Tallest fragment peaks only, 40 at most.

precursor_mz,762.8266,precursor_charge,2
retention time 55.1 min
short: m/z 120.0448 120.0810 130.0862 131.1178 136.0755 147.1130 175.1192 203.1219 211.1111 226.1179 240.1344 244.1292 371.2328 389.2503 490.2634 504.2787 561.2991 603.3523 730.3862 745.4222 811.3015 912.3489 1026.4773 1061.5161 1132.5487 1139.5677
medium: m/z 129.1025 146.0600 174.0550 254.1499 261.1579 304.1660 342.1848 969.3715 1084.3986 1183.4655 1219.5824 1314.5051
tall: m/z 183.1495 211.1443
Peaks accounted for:
y1: 175.1192
y7: 811.3015
y8: 912.3489
y9: 969.3715
y10: 1084.3986
y11: 1183.4655
y12: 1314.5051
b2: 211.1443
b3: 342.1848
a2: 183.1495
Assignment: PIMVDGTGMC(cam)GAC(cam)R (very strong)
Modifications: carbamidomethylation on C10 and carbamidomethylation on C13 | Chemical formula: C59H101N19O20S4 | Precursor mass error: +2.2 ppm | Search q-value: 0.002 | Measured neutral mass: 1523.639 Da | Residues the ladder does not order: P1-I2, G8-C13

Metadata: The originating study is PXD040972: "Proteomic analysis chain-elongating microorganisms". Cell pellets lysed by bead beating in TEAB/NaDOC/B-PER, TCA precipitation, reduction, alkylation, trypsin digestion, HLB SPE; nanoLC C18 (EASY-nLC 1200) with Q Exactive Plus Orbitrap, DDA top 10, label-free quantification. Sample conditions: organism: Clostridium kluyveri-dominated enrichment culture; material: cell pellet; medium: mineral medium. Cleavage enzyme: trypsin. The experiment used HCD for fragmentation.